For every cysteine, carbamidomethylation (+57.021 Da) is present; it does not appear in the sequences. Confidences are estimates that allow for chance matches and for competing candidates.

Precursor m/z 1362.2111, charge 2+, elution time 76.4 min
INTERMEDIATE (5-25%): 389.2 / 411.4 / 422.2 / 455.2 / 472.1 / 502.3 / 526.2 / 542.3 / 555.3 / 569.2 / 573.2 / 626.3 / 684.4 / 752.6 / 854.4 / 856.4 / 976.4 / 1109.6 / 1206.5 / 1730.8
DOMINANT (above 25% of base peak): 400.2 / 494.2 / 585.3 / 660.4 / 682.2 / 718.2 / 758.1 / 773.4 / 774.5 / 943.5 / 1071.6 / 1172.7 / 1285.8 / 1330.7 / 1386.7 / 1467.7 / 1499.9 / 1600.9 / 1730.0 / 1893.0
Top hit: LDTLCDLYETLTITQAVIFINTR[Label:13C(6)15N(4)] 0.50 / LDTLCDLYETLTITQAVIFLNTR[Label:13C(6)15N(4)] 0.50
The I/L forms fit the peaks equally well.
Labelled peaks (best match): 400.2 [y3+], 585.3 [b5-H2O+], 660.4 [y5+], 718.2 [b6+], 773.4 [y6+], 854.4 [y7-H2O+], 856.4 [y15-H2O++], 943.5 [y8+], 976.4 [b8-H2O+], 1071.6 [y9+], 1172.7 [y10+], 1206.5 [b10-H2O+], 1285.8 [y11+], 1386.7 [y12+], 1499.9 [y13+], 1600.9 [y14+], 1730.0 [y15+], 1730.8 [y15+ M+1], 1893.0 [y16+]

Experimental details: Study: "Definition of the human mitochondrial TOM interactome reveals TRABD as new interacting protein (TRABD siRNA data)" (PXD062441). Sample origin: Homo sapiens. The proteins were cleaved with trypsin. For these measurements the instrument was Orbitrap Ascend and fragmentation was done by HCD. Fragment tolerance: 0.5 m/z.